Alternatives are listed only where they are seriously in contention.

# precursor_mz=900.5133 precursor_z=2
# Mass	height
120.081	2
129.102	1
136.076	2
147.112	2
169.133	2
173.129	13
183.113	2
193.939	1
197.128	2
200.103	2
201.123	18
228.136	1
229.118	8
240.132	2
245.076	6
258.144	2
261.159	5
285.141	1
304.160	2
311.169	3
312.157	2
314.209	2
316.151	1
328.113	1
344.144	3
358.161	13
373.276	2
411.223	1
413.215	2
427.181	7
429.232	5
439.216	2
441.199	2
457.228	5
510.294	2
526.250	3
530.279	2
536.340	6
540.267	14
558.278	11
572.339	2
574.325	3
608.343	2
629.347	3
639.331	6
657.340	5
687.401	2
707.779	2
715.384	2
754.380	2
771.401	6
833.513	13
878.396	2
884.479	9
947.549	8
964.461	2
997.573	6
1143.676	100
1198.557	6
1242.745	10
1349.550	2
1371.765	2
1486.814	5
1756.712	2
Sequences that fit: {"TVLDQ[+0.9840]VPVNPSLYLIK": 0.99}
Molecular formula: C84H138N18O25 | Calculated mass: 1799.0081 Da | Share of listed intensity explained: 78% | Cleavages seen: 10 of 15 | Stretches of unproven order: T1-V2, P7-V8, P10-L12
Fragment ions:
1143.676,y(10)
201.123,b(2)
540.267,b(5)-H2O
833.513,y(7)
173.129,a(2)
358.161,LDQ[+0.9840] internal
558.278,b(5)
1242.745,y(11)
947.549,y(8)
229.118,LD internal
639.331,b(6)-H2O
245.076,DQ[+0.9840] internal
536.340,y(4)
457.228,VLDQ[+0.9840] internal
429.232,b(4)
1486.814,y(13)
657.340,b(6)
629.347,a(6)
311.169,PVN internal
344.144,DQ[+0.9840]V internal
574.325,PSLYL internal
169.133,VP-CO internal
1371.765,y(12)
136.076,imm. Y
608.343,PVNPSL internal
441.199,DQ[+0.9840]VP internal
314.209,b(3)
572.339,y(10)^2
183.113,b(2)-H2O
197.128,VP internal
687.401,PSLYLI internal
530.279,a(5)
373.276,y(3)
147.112,y(1)
411.223,b(4)-H2O
129.102,y(1)-H2O

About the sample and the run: Sample organism: Homo sapiens. The method of fragmentation was HCD.